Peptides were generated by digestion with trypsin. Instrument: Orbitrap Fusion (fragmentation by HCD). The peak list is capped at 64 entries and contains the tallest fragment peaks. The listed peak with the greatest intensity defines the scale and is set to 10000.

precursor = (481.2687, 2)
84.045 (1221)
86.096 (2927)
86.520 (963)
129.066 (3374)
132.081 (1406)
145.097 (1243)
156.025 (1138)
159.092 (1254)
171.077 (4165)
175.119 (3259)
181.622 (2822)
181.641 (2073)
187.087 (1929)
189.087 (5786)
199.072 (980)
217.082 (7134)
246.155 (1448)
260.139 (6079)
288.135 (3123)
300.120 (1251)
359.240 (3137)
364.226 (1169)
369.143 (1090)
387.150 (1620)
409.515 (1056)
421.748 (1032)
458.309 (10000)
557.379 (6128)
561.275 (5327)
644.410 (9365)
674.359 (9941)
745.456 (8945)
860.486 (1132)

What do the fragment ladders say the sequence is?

The uncharged mass of the precursor at m/z 481.2687 (2+) is 960.523 Da.

y series read C-terminus first; origin at water plus a proton (19.018):
y1 175.119: +156.101 = R
y2 246.155: +71.036 = A
y3 359.240: +113.085 = L/I
y4 458.309: +99.069 = V
y5 557.379: +99.070 = V
y6 644.410: +87.031 = S
y7 745.456: +101.046 = T
y8 860.486: +115.030 = D
The whole peptide (MH+) lies 101.04 above the last y ion, matching T

The peptide that matches is TDTSVVIAR, with a calculated mass of 960.524 Da. These steps cannot tell L from I.

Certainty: very high
Peak identities: 86.096: L/I immonium, 175.119: y1, 189.087: a2, 199.072: b2-18, 217.082: b2, 246.155: y2, 300.120: b3-18, 359.240: y3, 364.226: y7-18(2+), 387.150: b4-18, 458.309: y4, 557.379: y5, 644.410: y6, 745.456: y7, 860.486: y8